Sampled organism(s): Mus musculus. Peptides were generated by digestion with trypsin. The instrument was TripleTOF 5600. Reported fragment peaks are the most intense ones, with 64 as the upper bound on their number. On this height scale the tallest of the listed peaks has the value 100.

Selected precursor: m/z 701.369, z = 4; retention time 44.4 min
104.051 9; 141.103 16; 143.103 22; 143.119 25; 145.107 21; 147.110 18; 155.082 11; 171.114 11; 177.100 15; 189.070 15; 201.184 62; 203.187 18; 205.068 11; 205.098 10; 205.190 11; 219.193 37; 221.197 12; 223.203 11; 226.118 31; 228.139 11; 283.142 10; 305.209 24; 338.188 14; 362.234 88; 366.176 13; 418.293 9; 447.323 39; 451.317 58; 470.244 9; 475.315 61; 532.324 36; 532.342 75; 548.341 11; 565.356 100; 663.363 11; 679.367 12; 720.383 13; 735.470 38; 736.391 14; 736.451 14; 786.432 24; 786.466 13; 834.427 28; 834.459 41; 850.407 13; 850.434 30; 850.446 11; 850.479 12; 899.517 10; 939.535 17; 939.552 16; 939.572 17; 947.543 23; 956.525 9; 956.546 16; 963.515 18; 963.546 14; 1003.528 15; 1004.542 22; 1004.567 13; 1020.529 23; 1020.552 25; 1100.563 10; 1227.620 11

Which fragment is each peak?
451.32 y1 | 565.36 y2 | 735.47 y4 | 939.55 y6 | 362.23 b1 | 475.32 b2 | 532.34 b3 | 679.37 b4 | 736.39 b5 | 850.43 b6 | 963.52 b7 | 1020.55 b8 | 548.34 y2-NH3 | 834.43 y14-H2O++ | 786.43 b6-CH4SO | 899.52 b7-CH4SO | 956.55 b8-CH4SO | 1003.53 b8-NH3 | 1100.56 b9-NH3 | 1227.62 b11-H2O | 447.32 a2 | 155.08 internal GP | 177.10 internal GF-CO | 189.07 internal GM | 205.10 internal GF | 226.12 internal GPA | 104.05 imm M | 305.21 whole tag

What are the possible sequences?
[iTRAQ8plex]-GIGM[Oxidation]GNLGPAGMGMEGIGFGINK[iTRAQ8plex] (confidence 99%)

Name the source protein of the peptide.
Heterogeneous nuclear ribonucleoprotein M (Hnrnpm, Q9D0E1), residues 322 to 344.

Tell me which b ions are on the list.
b1, b2, b3, b4, b5, b6, b7 and b8.

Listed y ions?
y1, y2, y4 and y6.

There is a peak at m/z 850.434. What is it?
Ion b6 is the peak at m/z 850.434: the first 6 residues (GIGMGN), charge 1+.